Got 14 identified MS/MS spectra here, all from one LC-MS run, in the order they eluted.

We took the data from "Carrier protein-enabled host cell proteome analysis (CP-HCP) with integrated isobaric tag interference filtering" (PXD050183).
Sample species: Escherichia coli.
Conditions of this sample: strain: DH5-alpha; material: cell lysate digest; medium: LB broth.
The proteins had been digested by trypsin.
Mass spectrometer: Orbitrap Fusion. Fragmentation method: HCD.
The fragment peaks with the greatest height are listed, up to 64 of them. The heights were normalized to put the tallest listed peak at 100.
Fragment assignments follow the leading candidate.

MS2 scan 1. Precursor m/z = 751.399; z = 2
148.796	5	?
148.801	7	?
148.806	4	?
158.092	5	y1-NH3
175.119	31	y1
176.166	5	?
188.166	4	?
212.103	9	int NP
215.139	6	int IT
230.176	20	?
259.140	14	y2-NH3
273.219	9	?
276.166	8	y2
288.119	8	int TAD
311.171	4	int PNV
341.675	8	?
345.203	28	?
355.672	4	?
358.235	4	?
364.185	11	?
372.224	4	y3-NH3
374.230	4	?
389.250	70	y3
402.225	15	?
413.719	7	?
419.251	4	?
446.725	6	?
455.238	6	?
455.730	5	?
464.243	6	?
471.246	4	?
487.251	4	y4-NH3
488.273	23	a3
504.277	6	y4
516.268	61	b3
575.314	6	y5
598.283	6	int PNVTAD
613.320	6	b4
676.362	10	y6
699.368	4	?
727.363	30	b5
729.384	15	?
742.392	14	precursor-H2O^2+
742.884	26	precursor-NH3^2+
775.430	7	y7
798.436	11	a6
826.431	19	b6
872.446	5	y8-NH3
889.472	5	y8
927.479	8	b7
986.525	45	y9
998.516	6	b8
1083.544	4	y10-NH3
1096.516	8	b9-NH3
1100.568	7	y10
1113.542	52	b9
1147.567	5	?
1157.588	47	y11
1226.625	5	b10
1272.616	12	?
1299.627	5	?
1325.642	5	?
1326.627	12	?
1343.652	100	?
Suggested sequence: (tmt)-DGNPNVTADITR
Assignment confidence: 99%
Residues the ladder does not order: none

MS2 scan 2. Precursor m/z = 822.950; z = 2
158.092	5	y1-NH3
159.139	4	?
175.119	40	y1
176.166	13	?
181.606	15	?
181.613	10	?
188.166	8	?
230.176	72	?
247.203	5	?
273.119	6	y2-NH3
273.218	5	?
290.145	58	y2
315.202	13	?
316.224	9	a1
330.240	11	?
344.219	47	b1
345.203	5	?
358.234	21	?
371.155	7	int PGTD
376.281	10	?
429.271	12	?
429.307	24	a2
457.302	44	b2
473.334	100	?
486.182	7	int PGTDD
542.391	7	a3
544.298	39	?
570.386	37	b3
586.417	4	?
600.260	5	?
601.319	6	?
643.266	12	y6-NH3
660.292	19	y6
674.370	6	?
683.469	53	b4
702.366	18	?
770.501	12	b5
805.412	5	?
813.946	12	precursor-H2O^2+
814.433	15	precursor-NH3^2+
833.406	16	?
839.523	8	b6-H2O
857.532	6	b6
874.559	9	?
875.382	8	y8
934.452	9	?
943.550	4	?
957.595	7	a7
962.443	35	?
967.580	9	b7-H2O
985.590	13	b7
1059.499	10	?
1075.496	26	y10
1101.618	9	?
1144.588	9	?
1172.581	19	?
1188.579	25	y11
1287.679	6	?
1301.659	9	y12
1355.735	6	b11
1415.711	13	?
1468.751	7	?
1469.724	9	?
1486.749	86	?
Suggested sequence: (tmt)-NIILSSQPGTDDR
Assignment confidence: 99%
Residues the ladder does not order: P8-D11

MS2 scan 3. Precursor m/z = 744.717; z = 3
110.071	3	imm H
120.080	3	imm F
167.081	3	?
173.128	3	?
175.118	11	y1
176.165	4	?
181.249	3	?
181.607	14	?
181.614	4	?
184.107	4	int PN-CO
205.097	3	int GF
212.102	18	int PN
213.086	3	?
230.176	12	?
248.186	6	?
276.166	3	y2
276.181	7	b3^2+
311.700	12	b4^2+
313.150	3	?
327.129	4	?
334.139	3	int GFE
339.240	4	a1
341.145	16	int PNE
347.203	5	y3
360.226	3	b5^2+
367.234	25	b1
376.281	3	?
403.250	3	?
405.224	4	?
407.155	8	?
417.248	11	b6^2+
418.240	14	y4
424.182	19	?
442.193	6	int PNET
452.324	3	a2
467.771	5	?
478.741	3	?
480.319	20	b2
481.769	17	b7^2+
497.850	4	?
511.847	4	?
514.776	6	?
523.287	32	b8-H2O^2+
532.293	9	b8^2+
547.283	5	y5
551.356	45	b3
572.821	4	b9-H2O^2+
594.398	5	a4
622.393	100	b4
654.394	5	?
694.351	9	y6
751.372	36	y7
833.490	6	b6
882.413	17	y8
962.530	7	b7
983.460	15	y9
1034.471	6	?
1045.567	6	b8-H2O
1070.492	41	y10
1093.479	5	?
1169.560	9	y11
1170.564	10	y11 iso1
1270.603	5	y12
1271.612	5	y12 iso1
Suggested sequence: (tmt)-HIAAPNETVSTMGFEAATR
Assignment confidence: 99%
Residues the ladder does not order: none

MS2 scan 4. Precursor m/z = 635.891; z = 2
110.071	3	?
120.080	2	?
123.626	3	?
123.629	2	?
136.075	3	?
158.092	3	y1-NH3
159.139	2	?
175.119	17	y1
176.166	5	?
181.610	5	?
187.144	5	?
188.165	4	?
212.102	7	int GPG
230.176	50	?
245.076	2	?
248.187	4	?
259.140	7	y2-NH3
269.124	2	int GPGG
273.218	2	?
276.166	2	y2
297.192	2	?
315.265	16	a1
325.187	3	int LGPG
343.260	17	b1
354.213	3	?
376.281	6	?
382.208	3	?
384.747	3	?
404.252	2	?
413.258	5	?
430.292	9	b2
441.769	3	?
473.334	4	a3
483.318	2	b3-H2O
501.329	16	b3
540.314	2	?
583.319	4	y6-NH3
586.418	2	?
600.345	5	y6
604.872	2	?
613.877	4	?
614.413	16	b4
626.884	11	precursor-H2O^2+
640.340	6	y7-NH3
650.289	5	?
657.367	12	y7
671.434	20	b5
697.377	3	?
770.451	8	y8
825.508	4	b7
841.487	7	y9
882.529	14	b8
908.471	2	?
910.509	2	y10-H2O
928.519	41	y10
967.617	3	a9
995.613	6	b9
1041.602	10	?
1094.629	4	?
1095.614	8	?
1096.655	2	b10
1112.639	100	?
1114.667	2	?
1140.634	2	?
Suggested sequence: (tmt)-ISALGPGGLTR
Assignment confidence: 99%
Residues the ladder does not order: P6-G7

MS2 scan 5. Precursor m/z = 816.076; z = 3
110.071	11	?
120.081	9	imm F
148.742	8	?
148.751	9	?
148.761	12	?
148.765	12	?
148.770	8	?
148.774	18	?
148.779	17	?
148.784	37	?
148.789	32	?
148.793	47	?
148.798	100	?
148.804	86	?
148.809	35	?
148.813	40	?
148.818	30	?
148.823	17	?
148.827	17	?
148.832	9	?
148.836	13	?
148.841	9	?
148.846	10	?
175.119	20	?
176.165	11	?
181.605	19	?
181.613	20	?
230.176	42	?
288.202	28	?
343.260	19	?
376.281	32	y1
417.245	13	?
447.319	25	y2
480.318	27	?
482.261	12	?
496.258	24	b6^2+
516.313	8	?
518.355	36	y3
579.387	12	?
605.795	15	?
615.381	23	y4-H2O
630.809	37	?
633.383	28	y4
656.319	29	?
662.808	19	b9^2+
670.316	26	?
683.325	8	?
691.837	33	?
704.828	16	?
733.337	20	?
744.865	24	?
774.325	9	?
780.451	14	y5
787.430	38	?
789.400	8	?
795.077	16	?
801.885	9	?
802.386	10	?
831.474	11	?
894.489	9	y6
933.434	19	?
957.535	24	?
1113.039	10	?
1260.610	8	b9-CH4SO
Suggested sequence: (tmt)-YRPETDM(ox)ADLDNFDAAK(tmt)
Assignment confidence: 90%
Residues the ladder does not order: Y1-D6, M7-D9, L10-D11

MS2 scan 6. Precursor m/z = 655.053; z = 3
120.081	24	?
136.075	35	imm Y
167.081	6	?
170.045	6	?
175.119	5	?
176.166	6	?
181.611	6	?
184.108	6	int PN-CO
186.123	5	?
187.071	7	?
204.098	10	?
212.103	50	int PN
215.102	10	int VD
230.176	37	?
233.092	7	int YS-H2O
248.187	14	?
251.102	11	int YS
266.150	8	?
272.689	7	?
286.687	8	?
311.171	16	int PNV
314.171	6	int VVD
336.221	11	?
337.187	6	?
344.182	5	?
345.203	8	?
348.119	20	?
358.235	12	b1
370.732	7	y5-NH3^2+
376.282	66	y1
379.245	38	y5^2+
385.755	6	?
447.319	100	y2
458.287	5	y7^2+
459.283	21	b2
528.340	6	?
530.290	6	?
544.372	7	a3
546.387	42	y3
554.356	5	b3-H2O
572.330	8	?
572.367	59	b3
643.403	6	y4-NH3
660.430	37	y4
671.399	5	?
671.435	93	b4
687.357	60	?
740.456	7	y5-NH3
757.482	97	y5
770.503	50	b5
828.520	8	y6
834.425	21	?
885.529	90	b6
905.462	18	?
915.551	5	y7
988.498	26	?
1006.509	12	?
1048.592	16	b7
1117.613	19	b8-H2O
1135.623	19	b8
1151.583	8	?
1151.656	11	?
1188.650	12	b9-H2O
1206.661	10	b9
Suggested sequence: (tmt)-QTIVVDYSAPNVAK(tmt)
Assignment confidence: 99%
Residues the ladder does not order: none

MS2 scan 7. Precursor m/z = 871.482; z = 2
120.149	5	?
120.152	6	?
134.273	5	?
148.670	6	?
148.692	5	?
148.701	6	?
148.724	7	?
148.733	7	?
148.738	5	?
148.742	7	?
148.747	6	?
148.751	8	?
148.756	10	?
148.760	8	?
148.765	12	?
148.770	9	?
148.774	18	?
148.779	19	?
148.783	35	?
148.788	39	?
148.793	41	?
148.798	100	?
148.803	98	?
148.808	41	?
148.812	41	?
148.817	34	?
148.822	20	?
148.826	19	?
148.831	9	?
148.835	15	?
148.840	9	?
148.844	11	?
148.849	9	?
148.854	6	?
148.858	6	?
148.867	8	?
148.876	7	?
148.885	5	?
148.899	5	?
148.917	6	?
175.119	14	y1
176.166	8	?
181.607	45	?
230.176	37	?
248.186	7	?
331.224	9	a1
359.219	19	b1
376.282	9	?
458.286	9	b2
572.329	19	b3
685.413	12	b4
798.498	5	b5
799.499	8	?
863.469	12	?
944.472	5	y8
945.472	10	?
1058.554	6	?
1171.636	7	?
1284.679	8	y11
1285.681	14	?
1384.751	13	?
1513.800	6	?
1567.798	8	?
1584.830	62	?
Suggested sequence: (tmt)-EVNLLGQNVNAWR
Assignment confidence: 90%
Residues the ladder does not order: G6-W12

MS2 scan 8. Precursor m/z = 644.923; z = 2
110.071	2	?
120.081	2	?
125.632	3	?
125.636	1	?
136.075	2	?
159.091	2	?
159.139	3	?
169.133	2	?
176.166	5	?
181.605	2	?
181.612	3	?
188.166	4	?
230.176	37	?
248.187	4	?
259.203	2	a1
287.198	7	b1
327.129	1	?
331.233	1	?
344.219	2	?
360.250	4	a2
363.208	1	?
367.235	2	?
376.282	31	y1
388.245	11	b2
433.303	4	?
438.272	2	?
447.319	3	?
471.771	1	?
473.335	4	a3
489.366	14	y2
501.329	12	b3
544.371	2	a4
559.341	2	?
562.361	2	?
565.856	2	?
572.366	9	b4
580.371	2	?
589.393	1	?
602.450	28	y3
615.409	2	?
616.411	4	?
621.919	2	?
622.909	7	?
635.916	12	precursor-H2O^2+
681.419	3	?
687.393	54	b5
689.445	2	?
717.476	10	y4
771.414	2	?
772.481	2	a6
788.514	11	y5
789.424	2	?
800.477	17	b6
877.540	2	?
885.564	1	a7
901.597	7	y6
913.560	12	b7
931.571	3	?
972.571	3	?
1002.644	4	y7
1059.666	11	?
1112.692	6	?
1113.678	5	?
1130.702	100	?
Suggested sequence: (tmt)-GTLADILK(tmt)
Assignment confidence: 99%
Residues the ladder does not order: none

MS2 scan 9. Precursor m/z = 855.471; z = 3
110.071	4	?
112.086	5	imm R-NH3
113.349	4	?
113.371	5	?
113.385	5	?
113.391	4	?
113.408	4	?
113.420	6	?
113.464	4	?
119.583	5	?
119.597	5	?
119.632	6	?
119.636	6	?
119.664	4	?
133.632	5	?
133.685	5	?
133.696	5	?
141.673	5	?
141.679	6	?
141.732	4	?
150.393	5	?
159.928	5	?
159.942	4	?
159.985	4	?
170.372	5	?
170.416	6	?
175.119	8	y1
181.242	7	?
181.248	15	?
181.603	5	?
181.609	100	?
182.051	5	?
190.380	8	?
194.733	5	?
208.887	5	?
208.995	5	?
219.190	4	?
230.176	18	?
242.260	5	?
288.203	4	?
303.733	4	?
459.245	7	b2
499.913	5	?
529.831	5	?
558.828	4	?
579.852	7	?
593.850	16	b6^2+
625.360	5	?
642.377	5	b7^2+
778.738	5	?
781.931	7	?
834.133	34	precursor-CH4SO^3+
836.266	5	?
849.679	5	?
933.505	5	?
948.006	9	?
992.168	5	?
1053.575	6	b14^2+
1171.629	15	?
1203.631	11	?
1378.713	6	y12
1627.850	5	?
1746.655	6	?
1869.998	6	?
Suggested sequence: (tmt)-NDQLK(tmt)EPM(ox)FFGQPVNVAR
Assignment confidence: 90%
Residues the ladder does not order: N1-D2, Q3-E6, M8-V14, N15-A17

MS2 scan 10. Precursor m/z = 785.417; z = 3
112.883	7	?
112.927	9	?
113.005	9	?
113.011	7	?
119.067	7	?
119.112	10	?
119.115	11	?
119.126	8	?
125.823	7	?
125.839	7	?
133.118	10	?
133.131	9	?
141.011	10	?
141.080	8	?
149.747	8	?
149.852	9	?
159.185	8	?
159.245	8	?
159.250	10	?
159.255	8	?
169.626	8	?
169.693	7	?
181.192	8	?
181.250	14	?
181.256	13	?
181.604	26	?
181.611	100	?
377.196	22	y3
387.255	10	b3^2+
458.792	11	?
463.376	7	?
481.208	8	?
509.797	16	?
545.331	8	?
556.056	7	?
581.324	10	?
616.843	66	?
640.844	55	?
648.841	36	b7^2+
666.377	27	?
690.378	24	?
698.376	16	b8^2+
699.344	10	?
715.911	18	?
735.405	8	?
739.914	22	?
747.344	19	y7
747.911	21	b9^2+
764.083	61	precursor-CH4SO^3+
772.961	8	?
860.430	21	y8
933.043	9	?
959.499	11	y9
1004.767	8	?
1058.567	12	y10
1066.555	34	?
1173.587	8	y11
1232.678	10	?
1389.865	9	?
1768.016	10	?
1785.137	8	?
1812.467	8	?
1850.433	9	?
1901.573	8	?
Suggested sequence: (tmt)-K(tmt)GEM(ox)NFDVVIASPDAMR
Assignment confidence: 90%
Residues the ladder does not order: K1-E3, M4-F6, A11-D14, A15-R17

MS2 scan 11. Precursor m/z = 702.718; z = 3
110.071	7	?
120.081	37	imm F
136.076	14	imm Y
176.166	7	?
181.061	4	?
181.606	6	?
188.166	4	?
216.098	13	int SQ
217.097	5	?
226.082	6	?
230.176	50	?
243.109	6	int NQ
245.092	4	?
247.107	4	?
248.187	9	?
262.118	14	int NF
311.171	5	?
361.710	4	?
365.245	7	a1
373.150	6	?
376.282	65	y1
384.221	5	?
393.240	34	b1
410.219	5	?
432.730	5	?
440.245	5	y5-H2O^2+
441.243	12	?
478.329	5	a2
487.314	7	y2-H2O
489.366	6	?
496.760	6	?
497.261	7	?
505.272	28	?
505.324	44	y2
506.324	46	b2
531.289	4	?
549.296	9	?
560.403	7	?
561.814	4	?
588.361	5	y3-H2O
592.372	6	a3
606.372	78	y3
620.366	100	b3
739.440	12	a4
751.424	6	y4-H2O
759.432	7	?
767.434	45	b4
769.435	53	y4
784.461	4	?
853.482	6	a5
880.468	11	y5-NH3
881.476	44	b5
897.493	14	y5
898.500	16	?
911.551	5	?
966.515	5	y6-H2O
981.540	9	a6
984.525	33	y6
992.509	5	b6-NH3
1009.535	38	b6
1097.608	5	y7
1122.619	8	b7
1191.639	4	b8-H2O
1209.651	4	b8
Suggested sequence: (tmt)-YLNFNQLSQYTEK(tmt)
Assignment confidence: 99%
Residues the ladder does not order: none

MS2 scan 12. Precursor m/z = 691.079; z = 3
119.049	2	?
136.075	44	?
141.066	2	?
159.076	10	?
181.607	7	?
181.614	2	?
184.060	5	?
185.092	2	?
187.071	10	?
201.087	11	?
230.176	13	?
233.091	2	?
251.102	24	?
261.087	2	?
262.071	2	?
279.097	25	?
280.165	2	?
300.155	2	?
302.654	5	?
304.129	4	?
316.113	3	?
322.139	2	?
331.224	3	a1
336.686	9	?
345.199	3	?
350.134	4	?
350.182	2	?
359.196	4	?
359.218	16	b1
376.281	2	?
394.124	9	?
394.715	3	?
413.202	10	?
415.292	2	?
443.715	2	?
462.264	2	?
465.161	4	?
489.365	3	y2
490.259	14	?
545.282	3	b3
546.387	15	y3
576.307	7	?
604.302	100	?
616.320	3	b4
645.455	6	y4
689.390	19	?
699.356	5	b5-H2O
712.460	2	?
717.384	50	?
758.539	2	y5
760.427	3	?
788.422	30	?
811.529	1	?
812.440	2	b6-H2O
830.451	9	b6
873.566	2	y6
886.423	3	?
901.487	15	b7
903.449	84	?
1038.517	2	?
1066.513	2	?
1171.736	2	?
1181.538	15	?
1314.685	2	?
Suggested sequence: (tmt)-EGEATLAPSLDLVGK(tmt)I
Assignment confidence: 90%
Residues the ladder does not order: G2-E3, T5-L6, P8-L10, K15-I16

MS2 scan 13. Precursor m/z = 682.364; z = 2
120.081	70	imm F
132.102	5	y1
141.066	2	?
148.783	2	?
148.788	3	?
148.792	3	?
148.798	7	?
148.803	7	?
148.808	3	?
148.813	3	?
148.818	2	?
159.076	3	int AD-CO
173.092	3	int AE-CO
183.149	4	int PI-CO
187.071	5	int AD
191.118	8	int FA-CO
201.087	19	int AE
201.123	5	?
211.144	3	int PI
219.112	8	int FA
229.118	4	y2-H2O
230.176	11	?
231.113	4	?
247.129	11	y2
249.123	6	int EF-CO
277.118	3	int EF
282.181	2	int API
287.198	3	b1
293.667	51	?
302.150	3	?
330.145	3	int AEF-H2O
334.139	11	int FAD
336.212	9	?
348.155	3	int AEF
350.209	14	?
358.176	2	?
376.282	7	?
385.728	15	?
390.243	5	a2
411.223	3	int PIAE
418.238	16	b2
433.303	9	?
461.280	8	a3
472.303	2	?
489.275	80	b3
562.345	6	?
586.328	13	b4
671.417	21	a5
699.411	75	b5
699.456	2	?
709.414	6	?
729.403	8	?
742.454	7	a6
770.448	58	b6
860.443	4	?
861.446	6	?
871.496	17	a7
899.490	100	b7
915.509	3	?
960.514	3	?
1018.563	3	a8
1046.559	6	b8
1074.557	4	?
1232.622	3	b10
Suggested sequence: (tmt)-GMAPIAEFADL
Assignment confidence: 99%
Residues the ladder does not order: none

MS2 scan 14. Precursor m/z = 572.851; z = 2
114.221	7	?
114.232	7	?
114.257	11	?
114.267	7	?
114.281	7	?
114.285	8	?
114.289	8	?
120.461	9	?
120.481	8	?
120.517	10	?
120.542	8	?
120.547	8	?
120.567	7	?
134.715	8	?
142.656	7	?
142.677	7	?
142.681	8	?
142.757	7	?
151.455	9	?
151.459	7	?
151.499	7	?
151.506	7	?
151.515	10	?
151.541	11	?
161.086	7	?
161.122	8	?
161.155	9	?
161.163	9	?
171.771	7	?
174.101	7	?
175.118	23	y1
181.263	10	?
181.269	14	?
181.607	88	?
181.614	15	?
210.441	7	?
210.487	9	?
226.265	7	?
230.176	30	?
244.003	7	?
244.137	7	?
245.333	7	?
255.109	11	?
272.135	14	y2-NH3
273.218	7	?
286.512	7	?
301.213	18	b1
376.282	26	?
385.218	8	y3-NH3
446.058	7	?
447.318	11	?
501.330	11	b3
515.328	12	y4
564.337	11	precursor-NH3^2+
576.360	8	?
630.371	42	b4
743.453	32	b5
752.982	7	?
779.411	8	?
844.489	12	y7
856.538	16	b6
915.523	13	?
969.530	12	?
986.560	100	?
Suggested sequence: (tmt)-ATVELLNR
Assignment confidence: 98%
Residues the ladder does not order: T2-V3